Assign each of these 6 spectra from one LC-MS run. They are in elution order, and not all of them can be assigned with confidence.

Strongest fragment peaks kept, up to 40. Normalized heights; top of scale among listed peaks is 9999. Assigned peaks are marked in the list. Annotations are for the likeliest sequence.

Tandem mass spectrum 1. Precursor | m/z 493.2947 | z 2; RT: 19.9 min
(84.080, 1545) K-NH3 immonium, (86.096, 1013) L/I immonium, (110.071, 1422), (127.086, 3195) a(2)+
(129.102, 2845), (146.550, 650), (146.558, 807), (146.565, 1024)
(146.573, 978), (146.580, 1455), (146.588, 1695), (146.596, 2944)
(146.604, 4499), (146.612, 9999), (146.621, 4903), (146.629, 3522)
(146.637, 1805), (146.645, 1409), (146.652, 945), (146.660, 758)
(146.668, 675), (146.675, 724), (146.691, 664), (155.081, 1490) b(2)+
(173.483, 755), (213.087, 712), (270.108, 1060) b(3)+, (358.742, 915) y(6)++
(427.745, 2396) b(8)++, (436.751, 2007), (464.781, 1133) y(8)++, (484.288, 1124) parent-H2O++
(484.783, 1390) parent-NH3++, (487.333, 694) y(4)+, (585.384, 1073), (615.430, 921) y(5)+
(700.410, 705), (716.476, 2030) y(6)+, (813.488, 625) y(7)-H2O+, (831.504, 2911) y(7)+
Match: GPDTKRAKL [99%]
Modifications: none | Chemical formula: C42H76N14O13 | Precursor mass error: +3.3 ppm | Bonds covered: 6 of 8 | Organism: Homo sapiens | Precursor neutral mass: 984.575 Da | Order taken from the database: R6-K8

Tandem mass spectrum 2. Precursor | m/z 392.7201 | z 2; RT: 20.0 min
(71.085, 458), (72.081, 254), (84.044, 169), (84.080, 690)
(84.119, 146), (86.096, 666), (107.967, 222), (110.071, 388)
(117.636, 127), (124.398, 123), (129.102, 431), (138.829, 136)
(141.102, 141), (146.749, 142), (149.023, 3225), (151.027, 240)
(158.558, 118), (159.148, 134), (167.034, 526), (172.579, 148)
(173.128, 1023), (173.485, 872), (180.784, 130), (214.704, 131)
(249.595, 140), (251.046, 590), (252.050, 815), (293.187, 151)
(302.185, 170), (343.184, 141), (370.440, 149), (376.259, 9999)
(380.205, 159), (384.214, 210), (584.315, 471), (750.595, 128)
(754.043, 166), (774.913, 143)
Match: no reliable match
Precursor neutral mass: 783.426 Da

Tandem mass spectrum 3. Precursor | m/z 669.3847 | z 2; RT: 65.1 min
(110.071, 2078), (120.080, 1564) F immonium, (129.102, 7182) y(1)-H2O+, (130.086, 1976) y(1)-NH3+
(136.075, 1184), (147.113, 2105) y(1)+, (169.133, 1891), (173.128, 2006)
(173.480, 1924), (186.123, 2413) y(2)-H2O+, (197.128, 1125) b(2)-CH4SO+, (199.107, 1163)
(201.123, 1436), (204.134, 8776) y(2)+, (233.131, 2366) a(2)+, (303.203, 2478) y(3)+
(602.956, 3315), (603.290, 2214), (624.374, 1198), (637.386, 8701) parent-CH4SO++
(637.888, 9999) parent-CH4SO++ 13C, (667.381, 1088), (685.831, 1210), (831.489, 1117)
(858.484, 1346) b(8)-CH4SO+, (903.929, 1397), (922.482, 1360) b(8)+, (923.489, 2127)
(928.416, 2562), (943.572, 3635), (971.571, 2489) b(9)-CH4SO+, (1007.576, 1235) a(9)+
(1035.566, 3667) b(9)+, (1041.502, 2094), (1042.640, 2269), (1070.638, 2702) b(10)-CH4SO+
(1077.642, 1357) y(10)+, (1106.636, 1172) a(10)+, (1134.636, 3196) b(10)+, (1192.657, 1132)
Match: M(+15.99)LATRVFSLVGK [90%]
Modifications: oxidation on M1 | Chemical formula: C60H104N16O16S | Precursor mass error: +0.9 ppm | Bonds covered: 5 of 11 | Organism: Homo sapiens | Precursor neutral mass: 1336.755 Da | Order taken from the database: M1-L2, A3-S8

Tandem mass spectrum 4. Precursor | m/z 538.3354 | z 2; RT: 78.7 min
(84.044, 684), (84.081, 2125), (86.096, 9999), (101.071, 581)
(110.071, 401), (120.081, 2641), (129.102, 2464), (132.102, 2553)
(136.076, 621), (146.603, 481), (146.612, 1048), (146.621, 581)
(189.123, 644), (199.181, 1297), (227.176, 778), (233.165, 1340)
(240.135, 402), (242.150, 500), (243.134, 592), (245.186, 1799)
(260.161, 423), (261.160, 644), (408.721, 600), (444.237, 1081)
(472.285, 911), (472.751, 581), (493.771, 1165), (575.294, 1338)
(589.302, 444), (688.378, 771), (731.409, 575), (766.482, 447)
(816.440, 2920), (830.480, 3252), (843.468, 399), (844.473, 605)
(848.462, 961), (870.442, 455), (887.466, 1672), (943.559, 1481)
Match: not identified
Precursor neutral mass: 1074.656 Da

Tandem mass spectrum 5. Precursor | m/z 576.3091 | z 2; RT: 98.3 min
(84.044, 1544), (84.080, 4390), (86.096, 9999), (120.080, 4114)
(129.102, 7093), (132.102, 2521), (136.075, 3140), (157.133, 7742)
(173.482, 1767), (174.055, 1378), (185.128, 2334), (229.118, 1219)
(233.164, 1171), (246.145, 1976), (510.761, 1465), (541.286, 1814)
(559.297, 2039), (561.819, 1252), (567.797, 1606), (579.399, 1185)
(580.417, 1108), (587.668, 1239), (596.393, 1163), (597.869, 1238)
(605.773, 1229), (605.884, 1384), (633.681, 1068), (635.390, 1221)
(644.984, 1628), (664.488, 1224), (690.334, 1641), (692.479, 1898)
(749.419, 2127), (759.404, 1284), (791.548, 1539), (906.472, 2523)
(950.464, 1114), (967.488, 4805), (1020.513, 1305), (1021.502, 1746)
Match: no peptide assigned
Precursor neutral mass: 1150.604 Da

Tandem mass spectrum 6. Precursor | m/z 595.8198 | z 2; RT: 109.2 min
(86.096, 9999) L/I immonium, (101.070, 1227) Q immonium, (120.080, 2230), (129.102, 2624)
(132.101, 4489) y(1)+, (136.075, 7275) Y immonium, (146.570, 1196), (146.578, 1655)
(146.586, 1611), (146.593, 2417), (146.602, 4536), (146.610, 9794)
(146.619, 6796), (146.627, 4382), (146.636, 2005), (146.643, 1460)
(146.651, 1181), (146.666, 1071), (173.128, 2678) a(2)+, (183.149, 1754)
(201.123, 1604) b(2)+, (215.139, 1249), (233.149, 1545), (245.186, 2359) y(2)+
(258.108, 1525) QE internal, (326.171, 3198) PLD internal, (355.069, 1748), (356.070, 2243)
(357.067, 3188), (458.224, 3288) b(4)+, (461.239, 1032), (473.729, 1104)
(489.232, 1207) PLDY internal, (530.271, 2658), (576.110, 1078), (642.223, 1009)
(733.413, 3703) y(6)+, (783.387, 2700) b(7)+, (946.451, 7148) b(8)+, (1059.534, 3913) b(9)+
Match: SLQEPLDYLL [95%]
Modifications: none | Chemical formula: C55H87N11O18 | Precursor mass error: +1.7 ppm | Bonds covered: 5 of 9 | Organism: Homo sapiens | Precursor neutral mass: 1189.625 Da | Order taken from the database: S1-L2, Q3-E4, P5-D7

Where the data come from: Species: Homo sapiens. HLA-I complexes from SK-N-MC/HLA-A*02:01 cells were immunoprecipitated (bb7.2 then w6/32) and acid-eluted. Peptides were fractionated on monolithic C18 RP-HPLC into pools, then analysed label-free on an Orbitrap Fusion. Recorded for this sample: run type: fraction series; strain: SK-N-MC expressing HLA-A*02:01; material: cells; health: Ewing sarcoma; treatment: interferon gamma; dose: 100 IU/mL; time: 24 h; extract: HLA class I peptides (bb7.2 immunoprecipitation); fraction: 9. Was there a digestion step? No, the peptides were measured without protease treatment. Acquisition: HCD on Orbitrap Fusion.